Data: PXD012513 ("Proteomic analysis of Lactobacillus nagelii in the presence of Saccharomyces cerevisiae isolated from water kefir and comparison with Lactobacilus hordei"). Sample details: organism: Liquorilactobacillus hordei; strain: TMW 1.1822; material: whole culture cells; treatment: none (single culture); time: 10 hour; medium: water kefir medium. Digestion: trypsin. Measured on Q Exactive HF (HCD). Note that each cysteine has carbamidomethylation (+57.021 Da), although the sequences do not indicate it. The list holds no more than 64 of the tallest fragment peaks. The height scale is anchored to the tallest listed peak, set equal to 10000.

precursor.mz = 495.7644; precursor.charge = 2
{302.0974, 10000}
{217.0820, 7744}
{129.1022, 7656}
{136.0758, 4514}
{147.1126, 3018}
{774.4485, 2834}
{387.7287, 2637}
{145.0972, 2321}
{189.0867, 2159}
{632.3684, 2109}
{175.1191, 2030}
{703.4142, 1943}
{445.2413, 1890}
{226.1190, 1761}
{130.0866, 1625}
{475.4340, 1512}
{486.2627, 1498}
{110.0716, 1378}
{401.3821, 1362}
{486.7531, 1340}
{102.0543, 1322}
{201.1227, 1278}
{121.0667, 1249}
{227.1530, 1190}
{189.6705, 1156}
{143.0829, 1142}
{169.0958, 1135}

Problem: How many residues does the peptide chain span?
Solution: Its length is 9 residues.

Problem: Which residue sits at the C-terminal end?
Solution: Residue: arginine (R).

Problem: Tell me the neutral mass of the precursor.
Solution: 989.514 Da, obtained as 2 × (m/z − 1.00728).

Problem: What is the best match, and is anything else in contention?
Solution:
* TDAADLTKR (confidence 0.99)

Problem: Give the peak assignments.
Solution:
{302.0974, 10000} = ?
{217.0820, 7744} = b2
{129.1022, 7656} = ?
{136.0758, 4514} = ?
{147.1126, 3018} = ?
{774.4485, 2834} = y7
{387.7287, 2637} = y7++
{145.0972, 2321} = ?
{189.0867, 2159} = a2
{632.3684, 2109} = y5
{175.1191, 2030} = y1
{703.4142, 1943} = y6
{445.2413, 1890} = y8++
{226.1190, 1761} = ?
{130.0866, 1625} = ?
{475.4340, 1512} = ?
{486.2627, 1498} = ?
{110.0716, 1378} = ?
{401.3821, 1362} = ?
{486.7531, 1340} = ?
{102.0543, 1322} = ?
{201.1227, 1278} = ?
{121.0667, 1249} = ?
{227.1530, 1190} = ?
{189.6705, 1156} = ?
{143.0829, 1142} = ?
{169.0958, 1135} = ?

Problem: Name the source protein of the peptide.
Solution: Membrane protein (BSQ49_10715, A0A3Q8CAE2, Liquorilactobacillus hordei), residues 27 to 35.